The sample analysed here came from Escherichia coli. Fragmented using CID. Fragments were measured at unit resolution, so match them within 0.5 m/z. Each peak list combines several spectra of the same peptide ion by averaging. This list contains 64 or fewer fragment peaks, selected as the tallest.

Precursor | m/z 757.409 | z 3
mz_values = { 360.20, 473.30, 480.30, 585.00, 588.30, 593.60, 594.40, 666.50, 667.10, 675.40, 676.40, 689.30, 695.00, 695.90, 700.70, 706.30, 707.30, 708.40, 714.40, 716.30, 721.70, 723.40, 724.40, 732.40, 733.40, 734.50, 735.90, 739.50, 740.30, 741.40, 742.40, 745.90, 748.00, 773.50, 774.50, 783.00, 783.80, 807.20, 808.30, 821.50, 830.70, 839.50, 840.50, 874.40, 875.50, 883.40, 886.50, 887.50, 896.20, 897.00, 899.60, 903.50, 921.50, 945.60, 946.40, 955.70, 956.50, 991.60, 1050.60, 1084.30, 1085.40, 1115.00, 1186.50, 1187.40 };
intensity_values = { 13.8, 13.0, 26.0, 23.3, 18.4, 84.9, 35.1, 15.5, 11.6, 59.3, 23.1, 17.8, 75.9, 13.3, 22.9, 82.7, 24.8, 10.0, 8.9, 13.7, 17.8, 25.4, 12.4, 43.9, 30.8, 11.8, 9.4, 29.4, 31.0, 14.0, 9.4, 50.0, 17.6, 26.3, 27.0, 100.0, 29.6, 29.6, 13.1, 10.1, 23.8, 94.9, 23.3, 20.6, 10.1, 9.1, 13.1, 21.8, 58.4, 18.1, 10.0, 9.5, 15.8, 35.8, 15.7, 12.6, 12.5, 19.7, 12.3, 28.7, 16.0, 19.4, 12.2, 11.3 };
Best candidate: GLPLVLLTNYPSQTGQDLANR - 99%
Formula: C100H164N28O32 | Monoisotopic mass: 2269.2066 Da | Bonds covered: 15 of 20 | Organism: Escherichia coli | Residues whose order the peaks leave open: G1-L2, P3-L4, P11-Q13, N20-R21
Fragment assignments: y3 +ANR 360.20 | y4 +L 473.30 | y5 +D 588.30 | y6 +Q 716.30 | y7 +G 773.50 | y8 +T 874.40 | y11 +PSQ 1186.50 | y11^2 593.60 | y12^2 +Y 675.40 | y13^2 +N 732.40 | y14^2 +T 783.00 | y15^2 +L 839.50 | y16^2 +L 896.20 | y17^2 +V 945.60 | y19^2 +PL 1050.60 | b5 480.30 | b7 +LL 706.30 | b9 +TN 921.50 | b17^2 899.60 | b19^2 +LA 991.60 | b9-18 903.50 | b14-18^2 740.30 | b7 isotope 707.30 | y8 isotope 875.50 | y11 isotope 1187.40